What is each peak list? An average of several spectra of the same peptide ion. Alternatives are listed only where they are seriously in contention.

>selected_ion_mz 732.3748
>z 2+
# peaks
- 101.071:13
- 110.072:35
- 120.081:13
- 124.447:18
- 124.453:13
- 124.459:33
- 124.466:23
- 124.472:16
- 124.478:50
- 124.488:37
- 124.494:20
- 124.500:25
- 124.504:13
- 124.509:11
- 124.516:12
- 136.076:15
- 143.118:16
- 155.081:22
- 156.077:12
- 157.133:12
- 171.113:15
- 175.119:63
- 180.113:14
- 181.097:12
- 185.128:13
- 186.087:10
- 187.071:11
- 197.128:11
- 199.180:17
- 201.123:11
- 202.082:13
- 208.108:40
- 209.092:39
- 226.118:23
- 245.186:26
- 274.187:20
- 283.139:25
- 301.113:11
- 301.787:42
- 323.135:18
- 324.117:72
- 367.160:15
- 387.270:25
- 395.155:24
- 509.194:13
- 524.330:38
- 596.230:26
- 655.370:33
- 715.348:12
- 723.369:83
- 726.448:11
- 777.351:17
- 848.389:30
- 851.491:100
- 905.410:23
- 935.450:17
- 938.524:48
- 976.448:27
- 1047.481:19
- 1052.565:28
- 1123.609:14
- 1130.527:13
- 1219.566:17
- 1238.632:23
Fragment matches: 101.071 (a1) | 110.072 (Imm-H) | 175.119 (y1) | 186.087 (int. AN) | 187.071 (int. DA) | 197.128 (int. PV) | 202.082 (int. NS) | 208.108 (b2-H2O) | 209.092 (b2-NH3) | 226.118 (b2) | 274.187 (y2) | 301.113 (int. DAN) | 323.135 (b3-H2O) | 324.117 (b3-NH3) | 387.270 (y3) | 395.155 (b4-NH3) | 509.194 (b5-NH3) | 524.330 (y4) | 596.230 (b6-NH3) | 655.370 (y5) | 723.369 (p-H2O++) | 851.491 (y7) | 938.524 (y8) | 1052.565 (y9) | 1123.609 (y10) | 1238.632 (y11)
Proposed peptide: QPDANSPVMHLVR, probability 99%
Modified residues: none
Theoretical neutral mass: 1462.7351 Da
Explained intensity: 53%
Backbone bonds with an ion: 10 of 12
Protein: Cytosol non-specific dipeptidase (pepD, P15288)
Protein positions: 400-412
Species: Escherichia coli

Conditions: The sample comes from Escherichia coli. The method of fragmentation was HCD.